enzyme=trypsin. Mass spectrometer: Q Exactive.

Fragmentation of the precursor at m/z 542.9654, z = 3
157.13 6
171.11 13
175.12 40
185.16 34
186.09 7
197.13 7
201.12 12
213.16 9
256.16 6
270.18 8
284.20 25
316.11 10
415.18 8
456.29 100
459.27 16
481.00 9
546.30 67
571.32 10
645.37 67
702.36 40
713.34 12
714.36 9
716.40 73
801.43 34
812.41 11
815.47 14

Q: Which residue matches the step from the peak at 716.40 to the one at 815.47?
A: With a residue mass of 99.07, valine (V) matches the gap of 99.07.

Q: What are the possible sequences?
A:
* VIGQDEAVVAVSNAVR	almost certain

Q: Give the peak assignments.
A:
y1	175.12
y4	459.27
y5	546.30
y6	645.37
y7	716.40
y8	815.47
b2	213.16
b3	270.18
b7	713.34
b8	812.41
a2	185.16
int IG	171.11
int GQ	186.09
int DEA	316.11
int DEAV	415.18

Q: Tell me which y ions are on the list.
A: y1, y4, y5, y6, y7 and y8.

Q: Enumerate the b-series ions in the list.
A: b2, b3, b7 and b8.

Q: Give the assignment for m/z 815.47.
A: m/z 815.47, ion y8, the last 8 residues (VAVSNAVR), charge 1+.